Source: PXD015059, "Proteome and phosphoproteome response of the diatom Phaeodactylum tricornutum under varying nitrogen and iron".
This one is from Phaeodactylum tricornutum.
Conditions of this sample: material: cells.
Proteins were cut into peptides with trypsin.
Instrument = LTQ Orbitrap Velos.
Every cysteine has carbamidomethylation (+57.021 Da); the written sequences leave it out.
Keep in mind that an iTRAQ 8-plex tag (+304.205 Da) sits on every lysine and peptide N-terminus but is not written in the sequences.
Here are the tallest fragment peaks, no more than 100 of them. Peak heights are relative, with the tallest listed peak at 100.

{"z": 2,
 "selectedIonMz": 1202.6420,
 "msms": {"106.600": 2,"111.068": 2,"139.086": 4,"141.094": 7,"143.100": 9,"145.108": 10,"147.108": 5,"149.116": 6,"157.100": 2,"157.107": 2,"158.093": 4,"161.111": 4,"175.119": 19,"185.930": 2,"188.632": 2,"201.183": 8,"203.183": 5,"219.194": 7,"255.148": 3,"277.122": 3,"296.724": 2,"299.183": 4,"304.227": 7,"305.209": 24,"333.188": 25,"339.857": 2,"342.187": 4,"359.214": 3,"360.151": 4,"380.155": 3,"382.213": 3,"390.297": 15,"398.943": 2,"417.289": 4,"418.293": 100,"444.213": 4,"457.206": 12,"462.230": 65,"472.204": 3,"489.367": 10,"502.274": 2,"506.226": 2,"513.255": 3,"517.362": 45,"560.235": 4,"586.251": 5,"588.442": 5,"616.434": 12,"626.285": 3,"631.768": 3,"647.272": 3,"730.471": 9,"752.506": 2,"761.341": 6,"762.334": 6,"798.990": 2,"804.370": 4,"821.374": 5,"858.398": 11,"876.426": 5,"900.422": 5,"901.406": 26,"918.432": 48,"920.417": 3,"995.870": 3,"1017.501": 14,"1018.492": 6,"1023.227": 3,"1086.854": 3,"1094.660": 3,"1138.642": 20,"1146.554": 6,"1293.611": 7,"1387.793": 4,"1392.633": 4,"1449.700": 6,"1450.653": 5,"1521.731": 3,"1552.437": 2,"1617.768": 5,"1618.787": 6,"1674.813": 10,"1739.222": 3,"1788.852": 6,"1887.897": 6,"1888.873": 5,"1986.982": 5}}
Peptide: IVVNGPAGVFEVPPFDEGTR
ID confidence: secure
Elemental formula: C103[13C]7H170N27[15N]O32
Calculated mass: 2403.2741 Da
Error: -1.9 ppm
Cleavages seen: 13 of 19
Species: Phaeodactylum tricornutum
Precursor neutral mass: 2403.269 Da
Order taken from the database: G5-A7, G8-V9, P14-D16, G18-T19
Peak identities: 175.119 y1+ +R, 333.188 y3+ +GT, 462.230 y4+ +E, 821.374 y7+ +PFD, 918.432 y8+ +P, 1017.501 y9+ +V, 1146.554 y10+ +E, 1293.611 y11+ +F, 1449.700 y13+ +GV, 1674.813 y16+ +GPA, 1788.852 y17+ +N, 1986.982 y19+ +VV, 418.293 b1+ +I, 517.362 b2+ +V, 616.434 b3+ +V, 730.471 b4+ +N, 1387.793 b11+, 157.107 y1-H2O+, 158.093 y1-NH3+, 560.235 y5-NH3+, 900.422 y8-H2O+, 901.406 y8-NH3+, 1094.660 b9-NH3+, 390.297 a1+, 489.367 a2+, 588.442 a3+, 457.206 int PPFD, 586.251 int PPFDE